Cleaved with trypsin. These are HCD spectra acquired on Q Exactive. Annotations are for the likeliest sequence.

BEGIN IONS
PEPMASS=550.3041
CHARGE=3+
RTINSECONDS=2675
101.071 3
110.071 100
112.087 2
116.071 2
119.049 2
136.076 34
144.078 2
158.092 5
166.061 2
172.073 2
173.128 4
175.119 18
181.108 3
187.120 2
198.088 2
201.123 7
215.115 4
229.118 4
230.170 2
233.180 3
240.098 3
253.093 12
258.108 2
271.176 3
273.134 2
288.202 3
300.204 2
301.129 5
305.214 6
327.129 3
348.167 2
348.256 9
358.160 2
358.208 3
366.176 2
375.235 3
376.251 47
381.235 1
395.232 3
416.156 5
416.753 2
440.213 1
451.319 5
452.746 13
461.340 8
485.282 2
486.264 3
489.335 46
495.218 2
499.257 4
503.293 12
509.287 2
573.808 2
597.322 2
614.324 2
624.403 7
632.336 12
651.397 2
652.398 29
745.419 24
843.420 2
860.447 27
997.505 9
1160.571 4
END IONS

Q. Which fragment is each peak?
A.
175.119 y1+ +R
288.202 y2+ +I
375.235 y3+ +S
503.293 y4+ +Q
632.336 y5+ +E
745.419 y6+ +L
860.447 y7+ +D
997.505 y8+ +H
499.257 y8++
1160.571 y9+ +Y
376.251 b1+ +(+304.21)-A
489.335 b2+ +I
652.398 b3+ +Y
395.232 b4++ +H
452.746 b5++ +D
509.287 b6++ +L
573.808 b7++ +E
158.092 y1-NH3+
271.176 y2-NH3+
358.208 y3-NH3+
485.282 y4-H2O+
486.264 y4-NH3+
614.324 y5-H2O+
843.420 y7-NH3+
348.256 a1+
461.340 a2+
624.403 a3+
173.128 int. SI-CO
201.123 int. SI
229.118 int. DL
240.098 int. EQ-H2O
253.093 int. HD
258.108 int. EQ
273.134 int. YH-CO
301.129 int. YH
358.160 int. DLE
366.176 int. HDL
416.156 int. YHD
495.218 int. HDLE
101.071 immonium Q
110.071 immonium H
112.087 immonium R-NH3
136.076 immonium Y
305.214 cleaved tag

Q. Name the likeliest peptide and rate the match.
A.
- (+304.21)-AIYHDLEQSIR, probability 0.99

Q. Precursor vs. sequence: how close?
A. The theoretical m/z is 550.3041, which gives an error of 0.0 ppm.